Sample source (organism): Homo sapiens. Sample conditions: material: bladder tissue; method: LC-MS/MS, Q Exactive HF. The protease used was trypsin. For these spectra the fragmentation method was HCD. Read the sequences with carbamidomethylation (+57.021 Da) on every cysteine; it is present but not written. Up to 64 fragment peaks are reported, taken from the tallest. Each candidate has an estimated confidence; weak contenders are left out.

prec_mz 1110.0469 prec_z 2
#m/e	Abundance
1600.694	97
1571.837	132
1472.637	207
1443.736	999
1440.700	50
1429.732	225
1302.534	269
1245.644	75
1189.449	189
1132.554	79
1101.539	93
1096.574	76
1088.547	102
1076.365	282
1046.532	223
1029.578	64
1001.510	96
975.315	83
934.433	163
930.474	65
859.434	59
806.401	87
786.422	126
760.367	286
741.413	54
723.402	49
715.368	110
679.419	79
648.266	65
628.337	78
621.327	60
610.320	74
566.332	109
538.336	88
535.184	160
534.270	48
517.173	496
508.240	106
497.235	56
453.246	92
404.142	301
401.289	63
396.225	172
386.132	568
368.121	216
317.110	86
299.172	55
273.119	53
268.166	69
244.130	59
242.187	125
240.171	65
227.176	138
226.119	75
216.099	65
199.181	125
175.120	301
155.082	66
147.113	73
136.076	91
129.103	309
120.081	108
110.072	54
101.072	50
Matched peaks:
175.120	y1
534.270	y4
760.367	y6
859.434	y7
930.474	y8
1001.510	y9
1132.554	y10
1245.644	y11
1443.736	y13
1571.837	y14
786.422	y14^2
317.110	b3
404.142	b4
535.184	b5
648.266	b6
273.119	y2-NH3
386.132	b4-H2O
517.173	b5-H2O
1101.539	parent-NH3^2
242.187	internal LK
268.166	internal AVP
Sequence: (+43.01)-GDTSMLKPTLMAAVPEIMDR
Certainty: high, 99%
Modifications: carbamylation on the N-terminus | Calculated monoisotopic mass: 2218.0796 Da | Mass error: -0.2 ppm | Organism: Homo sapiens | Order not shown by the fragments: G1-T3, P8-T9, P15-E16, I17-D19